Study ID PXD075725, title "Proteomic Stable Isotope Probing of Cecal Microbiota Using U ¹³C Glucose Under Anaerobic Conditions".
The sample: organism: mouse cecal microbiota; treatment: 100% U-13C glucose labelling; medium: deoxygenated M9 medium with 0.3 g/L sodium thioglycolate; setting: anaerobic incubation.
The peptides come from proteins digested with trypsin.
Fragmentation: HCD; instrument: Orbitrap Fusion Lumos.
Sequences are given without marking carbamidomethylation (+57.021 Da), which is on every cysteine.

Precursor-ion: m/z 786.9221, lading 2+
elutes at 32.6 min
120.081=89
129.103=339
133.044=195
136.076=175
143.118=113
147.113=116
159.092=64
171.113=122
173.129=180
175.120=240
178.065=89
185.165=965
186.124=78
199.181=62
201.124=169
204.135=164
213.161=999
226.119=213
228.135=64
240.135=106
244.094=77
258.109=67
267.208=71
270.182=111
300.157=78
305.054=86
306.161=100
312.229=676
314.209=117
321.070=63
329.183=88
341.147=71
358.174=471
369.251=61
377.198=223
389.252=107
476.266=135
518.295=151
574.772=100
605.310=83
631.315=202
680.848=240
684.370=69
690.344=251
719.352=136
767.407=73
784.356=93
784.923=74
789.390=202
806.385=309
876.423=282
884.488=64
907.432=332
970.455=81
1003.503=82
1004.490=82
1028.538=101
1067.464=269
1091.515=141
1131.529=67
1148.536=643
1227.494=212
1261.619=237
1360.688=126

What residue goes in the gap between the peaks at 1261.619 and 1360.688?
The residue mass of valine (V) is 99.068, which matches the gap of 99.069.

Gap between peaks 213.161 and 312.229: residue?
Observed 99.068, residue mass 99.068, matched to valine (V).

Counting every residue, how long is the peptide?
Residue count: 15.

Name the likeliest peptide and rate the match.
LVVIGSQWGDEGKGK 99%

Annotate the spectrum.
213.161 → b2
185.165 → a2
312.229 → b3
1148.536 → y11
129.103 → y1-18
876.423 → y8
690.344 → y7
680.848 → y13^2+
1261.619 → y12
631.315 → y12^2+
204.135 → y2
518.295 → y5
1091.515 → y10
1360.688 → y13
171.113 → internal-IG
147.113 → y1
143.118 → internal-IG-28
270.182 → internal-VIG
389.252 → y4
574.772 → y11^2+
1004.490 → y9
186.124 → y2-18
159.092 → W immonium
369.251 → internal-VVIG

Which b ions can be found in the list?
b2 and b3.

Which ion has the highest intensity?
Ion b2 is the peak at m/z 213.161: the first 2 residues (LV), charge 1+.

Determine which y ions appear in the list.
y1, y2, y4, y5, y7, y8, y9, y10, y11, y12 and y13.

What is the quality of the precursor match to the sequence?
Using the theoretical m/z of 786.9227, one obtains an error of -0.7 ppm.